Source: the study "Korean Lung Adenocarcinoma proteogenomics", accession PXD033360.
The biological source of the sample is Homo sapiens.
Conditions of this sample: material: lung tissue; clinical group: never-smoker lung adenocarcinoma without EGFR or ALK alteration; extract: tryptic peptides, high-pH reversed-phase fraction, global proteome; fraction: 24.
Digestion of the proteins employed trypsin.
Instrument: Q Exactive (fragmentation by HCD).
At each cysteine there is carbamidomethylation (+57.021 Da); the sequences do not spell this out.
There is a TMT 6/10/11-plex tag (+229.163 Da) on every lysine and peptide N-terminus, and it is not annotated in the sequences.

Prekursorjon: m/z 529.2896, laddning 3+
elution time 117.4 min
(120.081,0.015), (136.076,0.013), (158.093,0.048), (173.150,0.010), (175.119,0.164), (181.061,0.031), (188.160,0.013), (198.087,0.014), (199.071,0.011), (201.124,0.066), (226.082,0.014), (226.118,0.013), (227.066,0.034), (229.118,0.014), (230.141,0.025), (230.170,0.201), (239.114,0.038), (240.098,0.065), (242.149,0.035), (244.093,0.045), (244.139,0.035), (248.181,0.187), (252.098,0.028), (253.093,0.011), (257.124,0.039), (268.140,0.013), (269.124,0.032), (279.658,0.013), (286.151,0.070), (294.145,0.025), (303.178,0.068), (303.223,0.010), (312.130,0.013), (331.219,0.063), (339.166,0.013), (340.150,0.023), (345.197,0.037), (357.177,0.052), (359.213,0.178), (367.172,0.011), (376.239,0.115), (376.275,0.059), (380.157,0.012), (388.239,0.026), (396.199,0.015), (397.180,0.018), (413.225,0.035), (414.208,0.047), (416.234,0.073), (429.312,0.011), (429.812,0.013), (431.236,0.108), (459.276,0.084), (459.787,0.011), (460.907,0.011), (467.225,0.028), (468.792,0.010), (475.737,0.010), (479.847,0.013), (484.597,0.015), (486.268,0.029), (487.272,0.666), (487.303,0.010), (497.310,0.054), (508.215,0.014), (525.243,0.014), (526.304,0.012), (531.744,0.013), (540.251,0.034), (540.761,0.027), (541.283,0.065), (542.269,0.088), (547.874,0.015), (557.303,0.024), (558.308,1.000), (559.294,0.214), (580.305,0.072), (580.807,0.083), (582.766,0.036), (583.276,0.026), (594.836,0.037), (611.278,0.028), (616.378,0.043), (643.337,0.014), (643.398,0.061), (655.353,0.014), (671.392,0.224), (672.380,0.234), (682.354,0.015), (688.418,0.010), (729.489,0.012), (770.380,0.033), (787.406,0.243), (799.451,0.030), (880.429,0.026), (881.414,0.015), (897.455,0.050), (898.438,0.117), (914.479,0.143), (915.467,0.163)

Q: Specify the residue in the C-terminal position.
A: Arginine [R].

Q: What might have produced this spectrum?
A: EQALQDLQQQR
Assignment confidence: 99%
Close rivals: none close

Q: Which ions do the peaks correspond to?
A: {"175.119": "y1", "303.178": "y2", "431.236": "y3", "559.294": "y4", "672.380": "y5", "787.406": "y6", "915.467": "y7", "359.213": "b1", "487.272": "b2", "558.308": "b3", "671.392": "b4", "799.451": "b5", "914.479": "b6", "158.093": "y1-NH3", "286.151": "y2-NH3", "413.225": "y3-H2O", "414.208": "y3-NH3", "542.269": "y4-NH3", "655.353": "y5-NH3", "770.380": "y6-NH3", "898.438": "y7-NH3", "541.283": "b3-NH3", "897.455": "b6-NH3", "331.219": "a1", "459.276": "a2", "643.398": "a4", "201.124": "DL-CO internal", "229.118": "DL internal", "242.149": "LQ internal", "244.093": "QD internal", "257.124": "QQ internal", "357.177": "LQD internal", "230.170": "cleaved tag"}

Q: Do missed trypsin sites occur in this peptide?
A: None present.

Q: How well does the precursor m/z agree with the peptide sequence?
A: m/z calculated: 529.2880. Resulting error: +3.0 ppm.